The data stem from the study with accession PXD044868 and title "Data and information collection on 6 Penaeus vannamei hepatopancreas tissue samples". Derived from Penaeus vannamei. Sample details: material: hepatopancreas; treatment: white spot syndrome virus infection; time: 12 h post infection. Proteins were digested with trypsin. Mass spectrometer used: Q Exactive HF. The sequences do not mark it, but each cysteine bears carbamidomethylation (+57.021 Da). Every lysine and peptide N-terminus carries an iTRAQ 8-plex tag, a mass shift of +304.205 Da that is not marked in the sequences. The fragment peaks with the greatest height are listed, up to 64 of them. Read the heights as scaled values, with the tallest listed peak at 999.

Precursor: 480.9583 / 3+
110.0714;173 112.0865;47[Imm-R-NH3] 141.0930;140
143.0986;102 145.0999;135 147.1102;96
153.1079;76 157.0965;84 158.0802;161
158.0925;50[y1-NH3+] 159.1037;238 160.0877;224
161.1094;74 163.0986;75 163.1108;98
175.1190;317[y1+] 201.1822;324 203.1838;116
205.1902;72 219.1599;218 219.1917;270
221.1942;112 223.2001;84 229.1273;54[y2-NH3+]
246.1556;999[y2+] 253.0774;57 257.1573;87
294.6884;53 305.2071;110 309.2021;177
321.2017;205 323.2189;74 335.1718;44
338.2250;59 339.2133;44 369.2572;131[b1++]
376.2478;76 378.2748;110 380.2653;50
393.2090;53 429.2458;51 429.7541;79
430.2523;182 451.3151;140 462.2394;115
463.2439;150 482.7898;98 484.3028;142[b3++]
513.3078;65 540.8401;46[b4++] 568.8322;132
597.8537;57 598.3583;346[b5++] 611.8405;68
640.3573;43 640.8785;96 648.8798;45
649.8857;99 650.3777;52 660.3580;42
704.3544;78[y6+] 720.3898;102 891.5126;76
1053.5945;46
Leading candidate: KTEIDAR - highly likely, 95%
Formula: C48[13C]14H109N17[15N]2O19
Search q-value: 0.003
From protein: Putative spectrin beta chain, non-erythrocytic 2 isoform X1 (C7M84_022168, A0A423U7J3)
Residues: 3308-3314
Protein's organism: Penaeus vannamei
Neutral mass: 1439.853 Da